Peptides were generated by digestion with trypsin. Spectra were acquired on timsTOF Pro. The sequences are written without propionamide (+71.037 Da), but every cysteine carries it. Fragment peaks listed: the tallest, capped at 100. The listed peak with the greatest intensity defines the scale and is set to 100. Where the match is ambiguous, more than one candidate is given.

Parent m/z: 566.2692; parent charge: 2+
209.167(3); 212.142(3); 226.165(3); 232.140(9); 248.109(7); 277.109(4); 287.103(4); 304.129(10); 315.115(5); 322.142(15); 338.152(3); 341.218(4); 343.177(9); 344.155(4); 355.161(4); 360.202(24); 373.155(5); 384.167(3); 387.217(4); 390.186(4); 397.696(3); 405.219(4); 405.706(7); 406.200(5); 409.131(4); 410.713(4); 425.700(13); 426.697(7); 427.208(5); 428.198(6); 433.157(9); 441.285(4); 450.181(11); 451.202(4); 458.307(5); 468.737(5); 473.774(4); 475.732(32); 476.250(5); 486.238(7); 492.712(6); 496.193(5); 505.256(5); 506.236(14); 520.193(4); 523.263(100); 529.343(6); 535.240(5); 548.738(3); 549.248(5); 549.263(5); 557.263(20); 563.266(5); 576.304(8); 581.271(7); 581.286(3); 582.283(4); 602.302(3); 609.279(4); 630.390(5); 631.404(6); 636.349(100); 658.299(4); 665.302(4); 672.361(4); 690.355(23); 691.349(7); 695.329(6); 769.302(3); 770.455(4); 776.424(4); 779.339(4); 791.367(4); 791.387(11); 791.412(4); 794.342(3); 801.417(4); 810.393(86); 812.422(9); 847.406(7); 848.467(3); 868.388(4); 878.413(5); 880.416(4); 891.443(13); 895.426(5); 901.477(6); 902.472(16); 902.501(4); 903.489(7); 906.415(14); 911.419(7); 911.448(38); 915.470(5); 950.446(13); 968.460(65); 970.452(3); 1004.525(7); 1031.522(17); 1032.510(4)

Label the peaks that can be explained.
- y2, 232.140
- y3, 360.202
- y4, 523.263
- y5, 636.349
- y6, 810.393
- y6(2+), 405.706
- y7, 911.448
- y8, 968.460
- b3, 322.142
- b4, 496.193
- b5, 609.279
- y3-17, 343.177
- y4-18, 505.256
- y4-17, 506.236
- y8-18, 950.446
- y8-18(2+), 475.732
- b3-18, 304.129
- p-18(2+), 557.263
- internal IYQ, 405.219
- internal CIY, 451.202

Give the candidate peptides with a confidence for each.
YGTCIYQGR (confidence 0.99)